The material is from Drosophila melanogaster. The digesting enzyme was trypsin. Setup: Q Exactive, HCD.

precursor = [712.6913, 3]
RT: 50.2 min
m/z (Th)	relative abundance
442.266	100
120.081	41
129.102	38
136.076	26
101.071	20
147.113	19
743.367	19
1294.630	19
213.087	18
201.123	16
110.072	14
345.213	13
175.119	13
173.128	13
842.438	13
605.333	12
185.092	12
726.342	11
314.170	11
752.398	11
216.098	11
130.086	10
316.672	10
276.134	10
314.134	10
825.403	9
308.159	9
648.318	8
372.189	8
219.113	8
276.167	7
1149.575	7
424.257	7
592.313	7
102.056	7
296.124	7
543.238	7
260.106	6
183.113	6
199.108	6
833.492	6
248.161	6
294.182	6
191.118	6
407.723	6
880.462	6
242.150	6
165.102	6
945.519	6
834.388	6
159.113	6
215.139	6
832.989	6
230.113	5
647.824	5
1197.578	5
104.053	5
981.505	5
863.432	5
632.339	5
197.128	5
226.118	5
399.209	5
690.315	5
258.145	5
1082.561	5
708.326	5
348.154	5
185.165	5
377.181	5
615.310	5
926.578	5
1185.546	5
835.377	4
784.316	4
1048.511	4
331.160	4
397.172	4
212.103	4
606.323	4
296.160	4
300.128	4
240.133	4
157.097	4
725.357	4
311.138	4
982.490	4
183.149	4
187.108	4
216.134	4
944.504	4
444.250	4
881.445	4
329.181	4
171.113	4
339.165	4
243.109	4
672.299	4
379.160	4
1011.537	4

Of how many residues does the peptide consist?
The peptide has 19 residues.

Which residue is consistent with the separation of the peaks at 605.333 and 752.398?
That is a gap of 147.065, so it matches phenylalanine (F) (residue mass 147.068).

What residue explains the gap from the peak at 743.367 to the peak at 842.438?
Here the gap is 99.071, a match for valine (V) with its residue mass of 99.068.

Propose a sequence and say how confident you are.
{"SKDLGNQVPDTTQFYPPTK": "99%"}

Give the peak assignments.
- Imm-Q, 101.07
- Imm-F, 120.08
- y1-H2O, 129.10
- y1-NH3, 130.09
- Imm-Y, 136.08
- y1, 147.11
- LG internal, 171.11
- PD-CO internal, 185.09
- VP internal, 197.13
- b2-NH3, 199.11
- TQ-H2O internal, 212.10
- PD internal, 213.09
- b2, 216.13
- TQ internal, 230.11
- NQ internal, 243.11
- y2, 248.16
- QF internal, 276.13
- PPT internal, 296.16
- GNQ internal, 300.13
- b6²⁺, 308.16
- FY internal, 311.14
- b3-NH3, 314.13
- b3, 331.16
- y3, 345.21
- b7²⁺, 372.19
- TQF internal, 377.18
- y4-H2O, 424.26
- y4, 442.27
- b4, 444.25
- PDTTQ internal, 543.24
- y5, 605.33
- b6, 615.31
- y11²⁺, 647.82
- PDTTQF internal, 690.32
- b7-H2O, 725.36
- b7-NH3, 726.34
- b7, 743.37
- y6, 752.40
- b8-NH3, 825.40
- b8, 842.44
- y7-NH3, 863.43
- y7, 880.46
- y8, 981.51
- y9, 1082.56
- y10, 1197.58
- y11, 1294.63

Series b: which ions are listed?
b2, b3, b4, b6, b7 and b8.

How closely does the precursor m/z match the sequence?
Compared with the calculated m/z (712.6918), the error amounts to -0.7 ppm.

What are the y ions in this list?
y1, y2, y3, y4, y5, y6, y7, y8, y9, y10 and y11.

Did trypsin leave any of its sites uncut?
Yes: after K2 (1 in all).